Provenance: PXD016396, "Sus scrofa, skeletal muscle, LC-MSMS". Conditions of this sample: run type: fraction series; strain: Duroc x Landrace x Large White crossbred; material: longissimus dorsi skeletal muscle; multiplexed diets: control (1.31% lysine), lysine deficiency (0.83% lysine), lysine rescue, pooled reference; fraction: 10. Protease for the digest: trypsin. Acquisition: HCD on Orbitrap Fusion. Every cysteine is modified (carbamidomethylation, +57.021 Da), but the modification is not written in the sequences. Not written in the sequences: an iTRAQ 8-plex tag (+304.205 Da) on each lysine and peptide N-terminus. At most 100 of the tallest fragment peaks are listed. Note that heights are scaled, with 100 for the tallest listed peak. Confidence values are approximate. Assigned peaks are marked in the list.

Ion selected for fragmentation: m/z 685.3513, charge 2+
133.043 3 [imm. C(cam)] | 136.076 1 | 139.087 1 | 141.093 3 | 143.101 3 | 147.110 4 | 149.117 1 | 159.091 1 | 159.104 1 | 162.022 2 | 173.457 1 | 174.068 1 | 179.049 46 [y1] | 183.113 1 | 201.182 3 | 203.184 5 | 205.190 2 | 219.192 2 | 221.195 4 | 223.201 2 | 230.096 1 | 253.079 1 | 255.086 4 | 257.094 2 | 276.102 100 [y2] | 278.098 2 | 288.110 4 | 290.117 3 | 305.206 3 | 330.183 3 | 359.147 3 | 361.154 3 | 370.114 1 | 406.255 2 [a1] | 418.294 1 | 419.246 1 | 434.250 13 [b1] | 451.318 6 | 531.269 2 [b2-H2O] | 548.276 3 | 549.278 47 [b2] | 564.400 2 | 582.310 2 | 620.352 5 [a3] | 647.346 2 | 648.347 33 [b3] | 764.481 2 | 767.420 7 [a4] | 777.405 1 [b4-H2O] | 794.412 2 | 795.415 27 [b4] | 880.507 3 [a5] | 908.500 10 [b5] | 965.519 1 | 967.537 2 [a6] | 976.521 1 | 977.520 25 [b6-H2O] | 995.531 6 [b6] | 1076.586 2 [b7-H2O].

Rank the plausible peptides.
EDVFLSVPC
Match probability: 99%

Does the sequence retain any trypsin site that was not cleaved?
The peptide contains none.

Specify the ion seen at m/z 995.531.
m/z 995.531, ion b6, the first 6 residues (EDVFLS), charge 1+.

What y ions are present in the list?
y1 and y2.

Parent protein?
L-lactate dehydrogenase A chain (LDHA, P00339), residues 285 to 293 (other genes whose proteins hold it: 2).